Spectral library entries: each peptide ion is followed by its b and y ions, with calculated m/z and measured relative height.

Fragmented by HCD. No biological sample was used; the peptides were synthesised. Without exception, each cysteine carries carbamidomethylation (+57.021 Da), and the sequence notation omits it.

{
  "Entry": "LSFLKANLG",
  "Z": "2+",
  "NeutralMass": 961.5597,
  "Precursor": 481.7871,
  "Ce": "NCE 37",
  "peak_list": [[189.123, 44, "y2"], [201.123, 89, "b2"], [303.166, 12, "y3"], [348.192, 41, "b3"], [374.203, 7, "y4"], [502.298, 100, "y5"], [589.371, 5, "b5"], [615.382, 70, "y6"], [660.408, 19, "b6"], [762.451, 27, "y7"], [774.451, 56, "b7"], [849.483, 28, "y8"]]
}

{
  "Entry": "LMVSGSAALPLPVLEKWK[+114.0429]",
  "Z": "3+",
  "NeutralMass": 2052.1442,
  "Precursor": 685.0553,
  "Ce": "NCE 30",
  "peak_list": [[245.132, 54, "b2"], [261.156, 11, "y1"], [344.200, 8, "b3"], [409.232, 2, "y5^2"], [431.232, 3, "b4"], [447.235, 18, "y2"], [488.254, 6, "b5"], [507.293, 100, "y7^2"], [563.835, 3, "y8^2"], [575.330, 22, "y3"], [612.361, 12, "y9^2"], [646.323, 6, "b7"], [668.903, 7, "y10^2"], [704.373, 27, "y4"], [717.360, 32, "b8"], [811.967, 2, "y14^2"], [817.457, 51, "y5"], [830.444, 30, "b9"], [855.483, 3, "y15^2"], [905.017, 3, "y16^2"], [916.525, 14, "y6"], [927.497, 6, "b10"], [970.537, 1, "y17^2"], [1013.578, 88, "y7"], [1040.581, 7, "b11"], [1126.662, 6, "y8"], [1223.715, 51, "y9"], [1336.799, 3, "y10"], [1407.836, 1, "y11"]]
}

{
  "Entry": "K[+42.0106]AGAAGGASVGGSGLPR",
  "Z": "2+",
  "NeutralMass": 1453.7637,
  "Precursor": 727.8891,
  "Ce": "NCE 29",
  "peak_list": [[242.150, 32, "b2"], [272.172, 20, "y2"], [299.171, 47, "b3"], [370.208, 36, "b4"], [441.246, 22, "b5"], [626.326, 5, "b8"], [643.352, 45, "y7"], [742.421, 14, "y8"], [829.453, 39, "y9"], [900.490, 14, "y10"], [957.511, 28, "y11"], [1014.533, 100, "y12"], [1085.570, 84, "y13"], [1156.607, 18, "y14"], [1213.628, 68, "y15"], [1284.666, 16, "y16"]]
}

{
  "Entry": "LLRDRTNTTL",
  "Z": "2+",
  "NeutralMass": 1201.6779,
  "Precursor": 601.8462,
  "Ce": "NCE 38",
  "peak_list": [[132.102, 5, "y1"], [227.175, 5, "b2"], [233.150, 8, "y2"], [327.706, 7, "b5^2"], [383.277, 4, "b3"], [435.251, 5, "b7^2"], [485.775, 2, "b8^2"], [488.762, 4, "y8^2"], [498.303, 12, "b4"], [536.299, 6, "b9^2"], [545.304, 100, "y9^2"], [705.389, 10, "y6"], [755.452, 2, "b6"], [820.416, 9, "y7"]]
}

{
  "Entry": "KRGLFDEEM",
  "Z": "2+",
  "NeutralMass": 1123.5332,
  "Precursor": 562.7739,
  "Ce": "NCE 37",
  "peak_list": [[150.058, 83, "y1"], [279.101, 3, "y2"], [285.203, 8, "b2"], [301.692, 3, "b5^2"], [342.225, 5, "b3"], [359.206, 30, "b6^2"], [423.727, 16, "b7^2"], [455.309, 12, "b4"], [488.248, 11, "b8^2"], [602.377, 29, "b5"], [717.404, 100, "b6"], [846.447, 62, "b7"], [975.489, 35, "b8"], [996.445, 5, "y8"]]
}

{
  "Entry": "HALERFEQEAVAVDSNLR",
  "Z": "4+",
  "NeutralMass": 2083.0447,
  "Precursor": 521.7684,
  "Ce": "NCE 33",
  "peak_list": [[175.119, 7, "y1"], [209.103, 9, "b2"], [288.203, 4, "y2"], [304.169, 3, "b5^2"], [322.187, 2, "b3"], [352.190, 4, "y6^2"], [380.853, 2, "b9^3"], [402.246, 4, "y3"], [442.225, 3, "b7^2"], [489.278, 25, "y4"], [506.254, 14, "b8^2"], [570.775, 53, "b9^2"], [604.305, 60, "y5"], [606.294, 100, "b10^2"], [655.828, 27, "b11^2"], [691.347, 12, "b12^2"], [703.373, 20, "y6"], [774.410, 17, "y7"], [873.479, 2, "y8"], [883.442, 1, "b7"], [1140.543, 1, "b9"], [1211.580, 4, "b10"]]
}

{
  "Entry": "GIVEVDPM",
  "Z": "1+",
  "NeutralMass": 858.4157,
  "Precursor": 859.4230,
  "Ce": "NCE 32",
  "peak_list": [[150.058, 3, "y1"], [171.113, 32, "b2"], [247.111, 100, "y2"], [270.181, 64, "b3"], [362.138, 24, "y3"], [399.224, 69, "b4"], [498.292, 9, "b5"], [613.319, 5, "b6"], [710.372, 5, "b7"]]
}